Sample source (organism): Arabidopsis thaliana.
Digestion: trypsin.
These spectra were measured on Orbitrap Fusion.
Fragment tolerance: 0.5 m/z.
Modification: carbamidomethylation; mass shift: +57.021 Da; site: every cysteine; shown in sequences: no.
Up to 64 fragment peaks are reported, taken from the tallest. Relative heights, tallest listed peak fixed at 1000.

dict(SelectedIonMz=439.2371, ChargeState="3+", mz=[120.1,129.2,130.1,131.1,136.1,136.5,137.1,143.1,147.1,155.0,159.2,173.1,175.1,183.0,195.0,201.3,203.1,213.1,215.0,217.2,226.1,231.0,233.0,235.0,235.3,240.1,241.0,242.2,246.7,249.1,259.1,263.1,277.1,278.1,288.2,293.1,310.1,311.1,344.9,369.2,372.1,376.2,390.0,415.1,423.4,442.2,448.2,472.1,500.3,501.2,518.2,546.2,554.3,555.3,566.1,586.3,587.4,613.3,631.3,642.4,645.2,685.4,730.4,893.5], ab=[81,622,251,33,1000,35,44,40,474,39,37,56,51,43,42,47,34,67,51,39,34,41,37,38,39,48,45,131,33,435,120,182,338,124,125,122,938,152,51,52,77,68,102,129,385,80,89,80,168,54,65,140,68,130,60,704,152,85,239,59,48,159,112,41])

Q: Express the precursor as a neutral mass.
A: Subtract 1.00728 from the m/z and multiply the result by 3: 1314.689 Da.

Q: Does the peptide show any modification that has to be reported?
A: No modification to report.

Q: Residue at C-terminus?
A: K, that is, lysine.

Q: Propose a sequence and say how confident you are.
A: LKEEMVYLYK
Confidence: confident, 99%

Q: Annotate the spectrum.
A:
m/z 129.2: y1-18
m/z 136.1: immonium Y
m/z 147.1: y1
m/z 242.2: b2
m/z 310.1: y2
m/z 423.4: y3
m/z 500.3: b4
m/z 501.2: b4 isotope
m/z 586.3: y4
m/z 587.4: y4 isotope
m/z 613.3: b5-18
m/z 631.3: b5
m/z 685.4: y5
m/z 730.4: b6
m/z 893.5: b7